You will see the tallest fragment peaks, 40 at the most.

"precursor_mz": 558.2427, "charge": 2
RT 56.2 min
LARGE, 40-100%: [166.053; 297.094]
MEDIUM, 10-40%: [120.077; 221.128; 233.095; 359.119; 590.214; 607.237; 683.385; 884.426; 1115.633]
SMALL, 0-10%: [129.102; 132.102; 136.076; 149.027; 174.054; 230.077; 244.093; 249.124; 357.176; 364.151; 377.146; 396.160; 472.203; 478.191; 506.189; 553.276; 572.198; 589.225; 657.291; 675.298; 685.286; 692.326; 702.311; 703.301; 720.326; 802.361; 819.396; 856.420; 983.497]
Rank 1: TFDNEIVMM[+15.9949] (confidence 99%)
Molecular formula: C47H74N10O17S2
Calculated monoisotopic mass: 1114.4675 Da
Mass error: +3.0 ppm
Share of listed intensity explained: 76%
Bond coverage: 7 of 8
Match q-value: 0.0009
Protein match: Microtubule-associated serine/threonine-protein kinase 3 (MAST3, O60307)
Protein positions: 164-172
Species: Homo sapiens
Observed mass: 1114.471 Da
Explained peaks: [(166.053, "y1+"), (221.128, "a2+"), (230.077, "internal-DN"), (233.095, "y2-CH4SO+"), (244.093, "internal-NE"), (249.124, "b2+"), (297.094, "y2+"), (357.176, "internal-NEI"), (359.119, "internal-DNE"), (364.151, "b3+"), (377.146, "internal-FDN"), (396.160, "y3+"), (472.203, "internal-DNEI"), (478.191, "b4+"), (506.189, "internal-FDNE"), (589.225, "b5-H2O+"), (590.214, "b5-NH3+"), (607.237, "b5+"), (692.326, "a6+"), (702.311, "b6-H2O+"), (703.301, "b6-NH3+"), (720.326, "b6+"), (802.361, "b7-NH3+"), (819.396, "b7+")]

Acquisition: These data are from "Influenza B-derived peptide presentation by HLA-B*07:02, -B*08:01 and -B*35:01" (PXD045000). The biological source of the sample is Homo sapiens. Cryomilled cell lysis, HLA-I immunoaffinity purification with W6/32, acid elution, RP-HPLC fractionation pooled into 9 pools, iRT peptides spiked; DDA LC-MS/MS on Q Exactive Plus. Sample conditions: strain: C1R.B*07:02; material: B-lymphoblastoid cells; genotype: transfected with HLA-B*07:02; treatment: uninfected; extract: HLA class I peptides immunopurified with W6/32 antibody; fraction: pool 4. The peptides were analyzed without enzymatic digestion.